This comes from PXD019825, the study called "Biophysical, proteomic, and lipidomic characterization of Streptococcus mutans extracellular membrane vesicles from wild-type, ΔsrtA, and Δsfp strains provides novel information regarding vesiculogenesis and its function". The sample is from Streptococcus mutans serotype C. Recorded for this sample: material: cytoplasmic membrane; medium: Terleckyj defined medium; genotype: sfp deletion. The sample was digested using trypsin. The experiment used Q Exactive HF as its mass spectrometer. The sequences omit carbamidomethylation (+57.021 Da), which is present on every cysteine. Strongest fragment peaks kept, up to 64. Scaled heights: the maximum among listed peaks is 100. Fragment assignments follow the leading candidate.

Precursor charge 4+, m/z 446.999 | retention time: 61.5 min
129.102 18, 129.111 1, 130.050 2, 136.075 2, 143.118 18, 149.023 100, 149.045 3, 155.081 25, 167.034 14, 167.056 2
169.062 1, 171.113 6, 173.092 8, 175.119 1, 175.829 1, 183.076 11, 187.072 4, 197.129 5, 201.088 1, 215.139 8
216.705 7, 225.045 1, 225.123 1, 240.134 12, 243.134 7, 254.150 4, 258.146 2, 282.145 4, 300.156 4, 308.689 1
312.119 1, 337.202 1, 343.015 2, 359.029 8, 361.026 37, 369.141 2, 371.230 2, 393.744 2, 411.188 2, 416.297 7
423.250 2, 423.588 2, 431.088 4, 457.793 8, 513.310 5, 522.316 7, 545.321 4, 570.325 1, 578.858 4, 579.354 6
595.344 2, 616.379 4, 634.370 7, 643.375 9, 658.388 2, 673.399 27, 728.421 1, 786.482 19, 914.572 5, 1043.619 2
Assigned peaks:
* 416.297 = y3 +LRK
* 616.379 = y5 +AE
* 308.689 = y5^2
* 673.399 = y6 +G
* 337.202 = y6^2
* 786.482 = y7 +I
* 393.744 = y7^2
* 914.572 = y8 +K
* 457.793 = y8^2
* 1043.619 = y9 +E
* 522.316 = y9^2
* 578.858 = y10^2 +I
* 643.375 = y11^2 +E
* 728.421 = y13^2 +GL
* 201.088 = b2 +EA
* 129.102 = y1-H2O
* 513.310 = y9-H2O^2
* 634.370 = y11-H2O^2
* 183.076 = b2-H2O
* 312.119 = b3-H2O
* 369.141 = b4-H2O
* 173.092 = a2
* 282.145 = EGL-H2O internal
* 300.156 = EGL internal
* 371.230 = IEK internal
Potential peptides: {"EAEGLEIEKIGAELRK": "high, 99%"}
Calculated mass: 1783.9680 Da; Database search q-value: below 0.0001; Protein match: Ketol-acid reductoisomerase (NADP(+)) (ilvC, Q8DW43); Neutral mass: 1783.967 Da; Residues the ladder does not order: E1-A2, G4-L5, A12-E13, L14-K16